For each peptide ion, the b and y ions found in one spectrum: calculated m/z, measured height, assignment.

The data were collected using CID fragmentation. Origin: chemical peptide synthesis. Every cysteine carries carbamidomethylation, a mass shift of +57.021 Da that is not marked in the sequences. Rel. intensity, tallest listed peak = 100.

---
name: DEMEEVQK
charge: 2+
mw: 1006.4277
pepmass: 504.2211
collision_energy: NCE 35
masses: [147.113,245.077,252.145,275.171,316.666,374.240,376.117,382.186,446.708,505.160,632.325,634.202,733.271,763.365,861.329,892.408]
heights: [3,56,1,6,1,8,12,10,3,1,44,7,9,100,14,1]
label: ["y1","b2","y4^2+","y2","y5^2+","y3","b3","y6^2+","y7^2+","b4","y5","b5","b6","y6","b7","y7"]

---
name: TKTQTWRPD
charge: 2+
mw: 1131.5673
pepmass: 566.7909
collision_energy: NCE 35
masses: [230.132,230.150,231.098,280.656,287.143,331.198,387.199,451.746,452.220,459.256,500.272,516.267,560.304,573.278,674.326,746.383,802.384,902.484,903.432,999.537,1031.527]
heights: [27,27,13,1,1,7,10,9,9,4,6,12,2,8,23,5,24,21,100,1,1]
label: ["b4^2+","b2","y2","b5^2+","y4^2+","b3","y3","b7^2+","y7^2+","b4","b8^2+","y8^2+","b5","y4","y5","b6","y6","b7","y7","b8","y8"]

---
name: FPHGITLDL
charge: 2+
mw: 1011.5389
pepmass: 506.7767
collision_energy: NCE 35
masses: [245.128,247.129,327.174,360.213,382.187,383.716,384.716,433.243,439.209,441.229,461.261,552.293,574.345,631.366,653.341,766.425,768.425,865.478,881.452]
heights: [1,26,1,4,3,1,1,1,1,100,12,21,1,1,8,39,3,1,34]
label: ["b2","y2","b6^2+","y3","b3","b7^2+","y7^2+","y8^2+","b4","b8^2+","y4","b5","y5","y6","b6","b7","y7","y8","b8"]

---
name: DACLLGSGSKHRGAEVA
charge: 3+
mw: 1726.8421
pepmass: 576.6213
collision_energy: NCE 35
masses: [187.071,189.123,318.166,347.102,370.196,389.203,434.243,446.225,460.186,477.759,495.240,506.270,549.786,563.769,578.297,602.326,630.292,634.839,641.820,670.330,691.381,705.849,717.324,739.385,770.370,771.396,774.345,806.915,819.904,861.377,867.480,954.512,989.472,1011.533,1155.587,1268.671,1282.632]
heights: [5,1,1,19,2,1,1,1,10,2,1,5,10,2,1,3,2,48,2,1,84,2,1,9,36,100,1,2,45,1,1,1,1,1,1,1,1]
label: ["b2","y2","y3","b3","y7^2+","y4","y8^2+","y5","b4","y9^2+","b10^2+","y10^2+","y11^2+","b11^2+","y12^2+","y6","b6","y13^2+","b12^2+","b13^2+","y14^2+","b14^2+","b7","y7","b15^2+","y15^2+","b8","y16^2+","b16^2+","b9","y8","y9","b10","y10","y12","y13","b12"]

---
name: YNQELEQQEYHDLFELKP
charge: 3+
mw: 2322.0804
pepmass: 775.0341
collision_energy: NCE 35
masses: [244.166,278.114,357.250,406.172,486.292,499.769,535.215,581.301,633.361,645.822,648.299,709.851,731.815,746.445,789.329,845.871,861.472,905.400,998.531,1033.458,1161.594,1162.501,1290.636,1325.564,1418.695,1462.623,1546.754,1577.650,1675.796,1690.734,1837.803,1966.845]
heights: [19,100,38,53,17,30,68,28,44,54,59,91,26,26,19,50,19,43,21,66,14,18,1,4,1,2,14,2,12,15,7,5]
label: ["y2","b2","y3","b3","y4","y8^2+","b4","y9^2+","y5","y10^2+","b5","y11^2+","b11^2+","y6","b12^2+","b13^2+","y7","b7","y8","b8","y9","b9","y10","b10","y11","b11","y12","b12","y13","b13","b14","b15"]

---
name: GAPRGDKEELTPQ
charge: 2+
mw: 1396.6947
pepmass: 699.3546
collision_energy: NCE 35
masses: [226.119,244.129,345.177,382.220,406.206,439.241,458.261,470.728,480.238,527.270,554.268,577.794,586.799,626.320,635.325,682.363,716.346,811.406,844.441,940.448,959.468,1016.490,1053.532,1154.580,1172.591,1251.633,1269.643]
heights: [1,57,11,2,1,2,1,1,1,3,13,33,1,19,14,16,1,7,5,13,1,1,34,100,1,1,1]
label: ["b3","y2","y3","b4","b8^2+","b5","y4","b9^2+","y8^2+","b10^2+","b6","b11^2+","y10^2+","b12^2+","y11^2+","b7","y6","b8","y7","b9","y8","y9","b10","b11","y10","b12","y11"]